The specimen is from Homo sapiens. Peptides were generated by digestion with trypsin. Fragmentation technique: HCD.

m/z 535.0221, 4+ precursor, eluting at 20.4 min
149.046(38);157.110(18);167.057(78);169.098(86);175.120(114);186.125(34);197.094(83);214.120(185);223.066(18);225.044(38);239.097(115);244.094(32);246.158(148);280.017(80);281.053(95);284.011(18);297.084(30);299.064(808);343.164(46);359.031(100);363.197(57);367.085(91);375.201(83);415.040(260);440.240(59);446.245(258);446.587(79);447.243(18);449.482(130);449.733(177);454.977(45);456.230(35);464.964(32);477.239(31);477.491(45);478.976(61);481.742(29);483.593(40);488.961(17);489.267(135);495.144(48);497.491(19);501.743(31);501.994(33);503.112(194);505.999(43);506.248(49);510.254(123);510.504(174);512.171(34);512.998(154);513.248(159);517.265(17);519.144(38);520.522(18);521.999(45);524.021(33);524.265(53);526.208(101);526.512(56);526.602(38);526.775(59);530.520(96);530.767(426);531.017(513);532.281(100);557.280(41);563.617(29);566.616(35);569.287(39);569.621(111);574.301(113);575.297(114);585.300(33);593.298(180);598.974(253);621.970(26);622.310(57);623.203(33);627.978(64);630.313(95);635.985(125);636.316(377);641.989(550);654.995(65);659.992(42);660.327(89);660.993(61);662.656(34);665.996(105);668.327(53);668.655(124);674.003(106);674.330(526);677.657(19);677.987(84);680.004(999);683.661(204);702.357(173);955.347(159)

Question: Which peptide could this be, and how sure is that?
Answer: VNEAEEERLRGEREHQR
Reliability: 99%

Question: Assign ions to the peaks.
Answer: 157.110 is y1-H2O; 175.120 is y1; 186.125 is a2; 197.094 is b2-NH3; 214.120 is b2; 343.164 is b3; 363.197 is y5++; 440.240 is y3; 449.482 is y14++++; 449.733 is y14++++ isotope; 456.230 is y7++; 481.742 is y15++++; 489.267 is y11+++; 510.254 is y16++++; 510.504 is y16++++ isotope; 530.520 is parent-H2O++++; 530.767 is parent-NH3++++; 531.017 is parent-NH3++++ isotope; 532.281 is y12+++; 566.616 is b14+++; 569.287 is y4; 575.297 is y13+++; 598.974 is y14+++; 641.989 is y15+++; 654.995 is b16+++; 680.004 is y16+++